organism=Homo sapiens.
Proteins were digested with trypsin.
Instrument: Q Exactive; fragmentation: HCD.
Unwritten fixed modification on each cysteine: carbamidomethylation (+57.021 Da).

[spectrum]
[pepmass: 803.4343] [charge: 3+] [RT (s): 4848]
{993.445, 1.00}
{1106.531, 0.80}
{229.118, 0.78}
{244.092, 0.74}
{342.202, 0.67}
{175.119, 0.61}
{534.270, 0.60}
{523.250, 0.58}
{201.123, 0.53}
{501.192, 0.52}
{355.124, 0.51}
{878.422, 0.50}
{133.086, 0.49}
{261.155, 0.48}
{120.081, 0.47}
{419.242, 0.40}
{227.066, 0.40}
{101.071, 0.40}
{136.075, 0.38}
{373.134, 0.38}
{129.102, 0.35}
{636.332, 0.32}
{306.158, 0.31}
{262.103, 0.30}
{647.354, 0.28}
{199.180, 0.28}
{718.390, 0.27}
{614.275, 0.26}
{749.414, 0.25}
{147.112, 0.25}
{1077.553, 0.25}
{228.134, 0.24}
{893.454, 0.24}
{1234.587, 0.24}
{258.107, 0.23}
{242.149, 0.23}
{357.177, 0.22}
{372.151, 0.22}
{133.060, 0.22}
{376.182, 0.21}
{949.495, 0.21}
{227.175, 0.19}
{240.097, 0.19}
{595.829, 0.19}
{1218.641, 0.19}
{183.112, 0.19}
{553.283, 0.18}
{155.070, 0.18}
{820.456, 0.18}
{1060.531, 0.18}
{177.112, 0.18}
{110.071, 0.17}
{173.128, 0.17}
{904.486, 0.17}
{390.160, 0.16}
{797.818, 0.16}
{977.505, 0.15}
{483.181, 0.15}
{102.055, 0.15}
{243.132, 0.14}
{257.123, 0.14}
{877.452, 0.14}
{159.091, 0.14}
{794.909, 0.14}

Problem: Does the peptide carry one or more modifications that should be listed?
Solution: No modifications to list.

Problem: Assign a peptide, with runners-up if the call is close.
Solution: LDLLEQQHQLIQEALIFDNK, 99%

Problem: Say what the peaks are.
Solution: imm. Q = 101.071; imm. E = 102.055; imm. H = 110.071; imm. F = 120.081; y1-H2O = 129.102; y1 = 147.112; a2 = 201.123; b2 = 229.118; y2 = 261.155; b3 = 342.202; y3 = 376.182; y4 = 523.250; b9++ = 553.283; y10++ = 595.829; y5 = 636.332; y6 = 749.414; b13++ = 794.909; y7 = 820.456; y8 = 949.495; b8 = 977.505; y9-NH3 = 1060.531; y9 = 1077.553; b10 = 1218.641

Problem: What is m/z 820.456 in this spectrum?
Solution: Identity of m/z 820.456: y7 - the last 7 residues (ALIFDNK), charge 1+.